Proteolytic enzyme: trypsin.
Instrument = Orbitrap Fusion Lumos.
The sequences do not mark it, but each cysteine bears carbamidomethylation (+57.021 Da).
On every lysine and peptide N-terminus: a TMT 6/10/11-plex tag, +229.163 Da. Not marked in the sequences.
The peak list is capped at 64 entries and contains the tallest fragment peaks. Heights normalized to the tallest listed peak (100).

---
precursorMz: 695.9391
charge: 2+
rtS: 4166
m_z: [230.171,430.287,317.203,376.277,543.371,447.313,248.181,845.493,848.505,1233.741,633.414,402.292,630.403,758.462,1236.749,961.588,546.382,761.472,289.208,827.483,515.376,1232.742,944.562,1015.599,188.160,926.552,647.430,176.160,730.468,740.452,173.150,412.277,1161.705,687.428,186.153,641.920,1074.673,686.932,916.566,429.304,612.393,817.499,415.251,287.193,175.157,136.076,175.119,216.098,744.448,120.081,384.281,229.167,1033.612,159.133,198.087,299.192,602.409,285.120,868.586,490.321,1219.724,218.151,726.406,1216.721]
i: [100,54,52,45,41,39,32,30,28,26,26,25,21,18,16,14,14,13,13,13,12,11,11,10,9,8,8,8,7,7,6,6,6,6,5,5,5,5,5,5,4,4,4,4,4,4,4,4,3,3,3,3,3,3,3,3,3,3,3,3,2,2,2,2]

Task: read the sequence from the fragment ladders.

The precursor ion at m/z 695.9391 carries charge 2+, so its neutral mass is 1389.864 Da.

From the C-terminus, the y series, with water plus one proton (19.018) as its origin:
y1 376.277: +357.259 = K(+229.16)
y2 447.313: +71.036 = A
y3 546.382: +99.069 = V
y4 633.414: +87.032 = S
y5 761.472: +128.058 = Q
y6 848.505: +87.033 = S
y7 961.588: +113.083 = L/I
y8 1074.673: +113.085 = L/I
Remaining mass between the last y ion and MH+: 316.20 = S with the terminal +229.16

We read the b series from the N-terminus, starting from a proton (1.007):
b1 317.203: +316.196 = S with the terminal +229.16
b2 430.287: +113.084 = L/I
b3 543.371: +113.084 = L/I
b4 630.403: +87.032 = S
b5 758.462: +128.059 = Q
b6 845.493: +87.031 = S
b7 944.562: +99.069 = V
b8 1015.599: +71.037 = A
MH+ less water exceeds the last b ion by 357.26, corresponding to K(+229.16)

The peptide in the match is SLLSQSVAK, at 1389.860 Da by calculation. Telling L from I takes more than these masses.

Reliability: 99%
Ions assigned: [(198.087, "int(SQ-H2O)"), (216.098, "int(SQ)"), (230.171, "cleaved tag"), (289.208, "a1"), (317.203, "b1"), (376.277, "y1"), (402.292, "a2"), (412.277, "b2-H2O"), (429.304, "y2-H2O"), (430.287, "b2"), (447.313, "y2"), (515.376, "a3"), (543.371, "b3"), (546.382, "y3"), (602.409, "a4"), (612.393, "b4-H2O"), (630.403, "b4"), (633.414, "y4"), (686.932, "precursor-H2O^2"), (687.428, "precursor-NH3^2"), (730.468, "a5"), (740.452, "b5-H2O"), (744.448, "y5-NH3"), (758.462, "b5"), (761.472, "y5"), (817.499, "a6"), (827.483, "b6-H2O"), (845.493, "b6"), (848.505, "y6"), (916.566, "a7"), (926.552, "b7-H2O"), (944.562, "b7"), (961.588, "y7"), (1015.599, "b8"), (1074.673, "y8")]